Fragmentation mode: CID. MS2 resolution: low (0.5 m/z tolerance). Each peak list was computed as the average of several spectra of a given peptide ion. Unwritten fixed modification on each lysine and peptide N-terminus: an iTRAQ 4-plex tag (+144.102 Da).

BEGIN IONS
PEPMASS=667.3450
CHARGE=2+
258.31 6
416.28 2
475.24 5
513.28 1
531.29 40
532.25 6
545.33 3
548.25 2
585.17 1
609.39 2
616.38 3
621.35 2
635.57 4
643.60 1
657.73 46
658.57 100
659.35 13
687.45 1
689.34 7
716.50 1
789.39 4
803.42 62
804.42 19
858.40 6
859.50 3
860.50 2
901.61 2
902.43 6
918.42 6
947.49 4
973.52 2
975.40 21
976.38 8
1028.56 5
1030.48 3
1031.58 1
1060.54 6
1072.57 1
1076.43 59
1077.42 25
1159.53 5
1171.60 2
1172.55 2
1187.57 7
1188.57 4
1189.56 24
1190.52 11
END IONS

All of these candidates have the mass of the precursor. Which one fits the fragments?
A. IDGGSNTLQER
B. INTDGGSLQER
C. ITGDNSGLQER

Candidate C.

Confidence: 99%
Annotated peaks: 545.33 [y4]; 689.34 [y6]; 803.42 [y7]; 918.42 [y8]; 975.40 [y9]; 1076.43 [y10]; 258.31 [b1]; 416.28 [b3]; 531.29 [b4]; 789.39 [b7]; 902.43 [b8]; 1030.48 [b9]; 1159.53 [b10]; 513.28 [b4-H2O]; 658.57 [precursor-H2O++]; 532.25 [b4 13C]; 804.42 [y7 13C]; 976.38 [y9 13C]; 1031.58 [b9 13C]; 1077.42 [y10 13C]